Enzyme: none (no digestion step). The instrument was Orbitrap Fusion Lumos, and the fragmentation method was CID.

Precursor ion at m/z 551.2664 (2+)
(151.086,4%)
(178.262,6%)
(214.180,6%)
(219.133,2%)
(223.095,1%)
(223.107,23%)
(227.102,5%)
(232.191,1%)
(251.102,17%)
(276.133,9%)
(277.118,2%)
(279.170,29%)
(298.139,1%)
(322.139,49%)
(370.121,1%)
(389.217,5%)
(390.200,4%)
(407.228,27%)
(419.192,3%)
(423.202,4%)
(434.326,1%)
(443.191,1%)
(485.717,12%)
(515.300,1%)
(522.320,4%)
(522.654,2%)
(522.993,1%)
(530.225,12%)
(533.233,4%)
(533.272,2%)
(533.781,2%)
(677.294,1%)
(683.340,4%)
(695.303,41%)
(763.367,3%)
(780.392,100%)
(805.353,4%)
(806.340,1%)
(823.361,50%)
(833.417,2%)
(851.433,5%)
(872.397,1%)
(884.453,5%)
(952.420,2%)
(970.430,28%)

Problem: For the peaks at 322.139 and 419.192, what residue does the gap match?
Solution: That is a gap of 97.053, so it matches proline (P) (residue mass 97.053).

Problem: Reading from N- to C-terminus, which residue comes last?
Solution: That is leucine or isoleucine (L/I).

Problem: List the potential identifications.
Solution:
  SYAPEFQFL | 99%

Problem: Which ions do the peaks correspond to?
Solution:
780.392 → y6
823.361 → b7
322.139 → b3
695.303 → b6
279.170 → y2
970.430 → b8
407.228 → y3
223.107 → a2
251.102 → b2
530.225 → b5-H2O
276.133 → int(FQ)
227.102 → int(PE)
389.217 → y3-H2O
851.433 → y7
390.200 → y3-NH3
423.202 → int(FQF)
683.340 → y5
805.353 → b7-H2O
419.192 → b4
763.367 → y6-NH3
277.118 → int(EF)
952.420 → b8-H2O
833.417 → y7-H2O
298.139 → int(APE)
806.340 → b7-NH3
677.294 → b6-H2O

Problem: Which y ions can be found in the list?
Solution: y2, y3, y5, y6 and y7.

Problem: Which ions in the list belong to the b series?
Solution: b2, b3, b4, b6, b7 and b8.